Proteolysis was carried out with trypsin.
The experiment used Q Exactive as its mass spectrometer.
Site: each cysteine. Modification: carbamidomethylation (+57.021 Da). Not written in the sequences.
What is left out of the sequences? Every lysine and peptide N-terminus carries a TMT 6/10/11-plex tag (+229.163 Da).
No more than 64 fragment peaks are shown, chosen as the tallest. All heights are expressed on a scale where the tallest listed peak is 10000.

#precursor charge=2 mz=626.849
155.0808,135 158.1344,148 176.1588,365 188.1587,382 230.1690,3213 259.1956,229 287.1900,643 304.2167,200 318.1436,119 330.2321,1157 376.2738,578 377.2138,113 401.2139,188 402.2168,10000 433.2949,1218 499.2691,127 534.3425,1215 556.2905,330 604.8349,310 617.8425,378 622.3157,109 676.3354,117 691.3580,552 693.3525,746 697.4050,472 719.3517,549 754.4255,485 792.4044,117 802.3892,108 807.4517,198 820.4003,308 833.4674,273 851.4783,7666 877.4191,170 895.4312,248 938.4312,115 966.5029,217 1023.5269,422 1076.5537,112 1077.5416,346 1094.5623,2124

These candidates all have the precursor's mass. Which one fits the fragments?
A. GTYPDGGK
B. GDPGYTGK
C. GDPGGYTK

GDPGYTGK, option B. Count of matched b and y ions: 6 for A, 14 for B and 10 for C.

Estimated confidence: secure, 99%
What each peak is:
mz,ion
155.0808,internal PG
230.1690,intact tag
259.1956,a1
287.1900,b1
318.1436,internal PGY
376.2738,y1
402.2168,b2
433.2949,y2
499.2691,b3
534.3425,y3
556.2905,b4
617.8425,p-H2O++
691.3580,a5
697.4050,y4
719.3517,b5
754.4255,y5
792.4044,a6
802.3892,b6-H2O
820.4003,b6
833.4674,y6-H2O
851.4783,y6
877.4191,b7
966.5029,y7